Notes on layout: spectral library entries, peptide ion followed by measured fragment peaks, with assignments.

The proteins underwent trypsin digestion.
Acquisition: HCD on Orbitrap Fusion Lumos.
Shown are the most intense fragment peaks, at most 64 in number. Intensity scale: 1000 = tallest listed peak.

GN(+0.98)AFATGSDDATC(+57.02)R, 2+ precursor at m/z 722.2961
mz[120.081]=360 immonium F
mz[126.055]=148
mz[129.066]=42
mz[129.103]=291
mz[136.076]=64
mz[138.055]=272
mz[141.066]=90 TG-H2O internal
mz[144.066]=47
mz[147.113]=49
mz[159.077]=172 TG internal
mz[168.066]=70
mz[171.077]=49
mz[172.072]=73
mz[173.056]=118 b2
mz[173.092]=64 AT internal
mz[175.119]=165 y1
mz[178.177]=50
mz[186.077]=59
mz[187.072]=59 N(+0.98)A internal
mz[191.118]=187 AF-CO internal
mz[198.088]=99
mz[199.072]=74
mz[201.124]=47
mz[204.087]=140
mz[216.098]=132 a3
mz[219.113]=177 AF internal
mz[226.083]=52 b3-H2O
mz[226.119]=53
mz[227.104]=43
mz[231.080]=52
mz[240.135]=49
mz[243.109]=46
mz[244.093]=259 b3
mz[259.076]=76
mz[270.109]=95
mz[275.104]=61
mz[282.121]=99
mz[315.131]=69
mz[318.124]=50 y2-NH3
mz[335.151]=48 y2
mz[345.158]=139
mz[346.141]=113
mz[363.167]=224 a4
mz[388.118]=48
mz[391.163]=68 b4
mz[417.177]=62
mz[434.205]=75
mz[436.198]=77 y3
mz[507.236]=384 y4
mz[518.212]=44 y10-H2O^2
mz[622.263]=300 y5
mz[737.290]=127 y6
mz[781.350]=159
mz[824.322]=205 y7
mz[863.333]=43 y8-H2O
mz[881.344]=800 y8
mz[909.448]=62
mz[938.365]=64
mz[964.381]=81 y9-H2O
mz[982.392]=1000 y9
mz[1035.419]=121 y10-H2O
mz[1053.430]=708 y10
mz[1056.547]=167
mz[1200.498]=233 y11
Chance of being right: 98%

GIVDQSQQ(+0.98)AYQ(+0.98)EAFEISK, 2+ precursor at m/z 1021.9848
mz[120.081]=438 immonium F
mz[126.055]=332
mz[129.103]=358 y1-H2O
mz[130.086]=140 y1-NH3
mz[133.061]=145
mz[136.076]=485 immonium Y
mz[138.055]=762
mz[143.118]=1000 a2
mz[147.113]=251 y1
mz[159.092]=170
mz[168.066]=250
mz[171.113]=640 b2
mz[173.129]=187 IS-CO internal
mz[175.119]=219
mz[178.176]=273
mz[186.076]=171
mz[197.129]=124
mz[199.072]=124
mz[201.088]=130 Q(+0.98)A internal
mz[201.124]=199 IS internal
mz[204.087]=529
mz[215.103]=248 VD internal
mz[215.140]=195 EI-CO internal
mz[216.098]=251 QS internal
mz[227.103]=136
mz[232.130]=154
mz[234.145]=734 y2
mz[241.082]=144 Q(+0.98)E-H2O internal
mz[243.134]=220 EI internal
mz[244.093]=480 DQ internal
mz[258.109]=219 QQ(+0.98) internal
mz[259.093]=206 Q(+0.98)E internal
mz[270.181]=229 b3
mz[277.119]=217 FE internal
mz[293.114]=133 YQ(+0.98) internal
mz[301.115]=129
mz[327.130]=135 SQQ(+0.98)-H2O internal
mz[329.145]=130 QQ(+0.98)A internal
mz[330.127]=130 Q(+0.98)EA internal
mz[331.126]=124 DQS internal
mz[341.146]=140
mz[343.162]=272 VDQ internal
mz[345.141]=158 SQQ(+0.98) internal
mz[347.229]=423 y3
mz[348.156]=248 EAF internal
mz[385.209]=167 b4
mz[422.156]=131 YQ(+0.98)E internal
mz[458.261]=135 y4-H2O
mz[459.188]=128
mz[476.272]=461 y4
mz[477.198]=130 Q(+0.98)EAF internal
mz[493.193]=172 Q(+0.98)AYQ(+0.98) internal
mz[564.231]=133
mz[623.341]=444 y5
mz[694.379]=452 y6
mz[823.420]=363 y7
mz[840.337]=141
mz[952.466]=369 y8
mz[1115.528]=467 y9
mz[1186.567]=458 y10
mz[1315.608]=323 y11
mz[1426.646]=186 y12-NH3
mz[1443.672]=128 y12
mz[1530.693]=260 y13
Chance of being right: 98%

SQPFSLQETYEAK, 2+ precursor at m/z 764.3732
mz[120.081]=496 immonium F
mz[126.055]=219
mz[129.103]=546 y1-H2O
mz[130.087]=219 y1-NH3
mz[136.076]=627 immonium Y
mz[138.055]=201
mz[147.113]=404 y1
mz[155.082]=128
mz[164.035]=132
mz[167.082]=137
mz[171.077]=133
mz[173.129]=218
mz[175.119]=263
mz[181.061]=562
mz[199.072]=227 b2-NH3
mz[201.088]=128 EA internal
mz[201.124]=224 y2-NH3
mz[204.087]=135
mz[213.087]=175 ET-H2O internal
mz[215.139]=124
mz[216.098]=962 b2
mz[217.083]=160
mz[217.134]=1000 PF-CO internal
mz[218.150]=375 y2
mz[226.119]=139 QP internal
mz[227.103]=130
mz[231.098]=236 ET internal
mz[241.082]=256
mz[245.114]=264
mz[245.129]=473 PF internal
mz[258.109]=154 QE internal
mz[259.093]=126
mz[260.197]=279
mz[264.135]=131
mz[288.203]=174
mz[293.114]=123 YE internal
mz[314.152]=199 PFS-H2O internal
mz[329.182]=197 y3-H2O
mz[332.161]=475 PFS internal
mz[347.193]=145 y3
mz[427.237]=120
mz[510.258]=225 y4
mz[573.305]=152 PFSLQ internal
mz[611.306]=352 y5
mz[656.826]=154 y11^2
mz[657.329]=155 y11^2 M+1
mz[702.350]=161 PFSLQE internal
mz[740.346]=361 y6
mz[775.382]=230
mz[785.387]=145
mz[803.395]=137
mz[851.381]=270 y7-NH3
mz[868.406]=427 y7
mz[981.493]=293 y8
mz[1017.466]=185
mz[1033.577]=137
mz[1068.524]=931 y9
mz[1189.515]=196
mz[1215.593]=404 y10
mz[1276.657]=194
mz[1290.562]=284
mz[1312.645]=707 y11
mz[1448.704]=154
mz[1549.752]=174
Chance of being right: 99%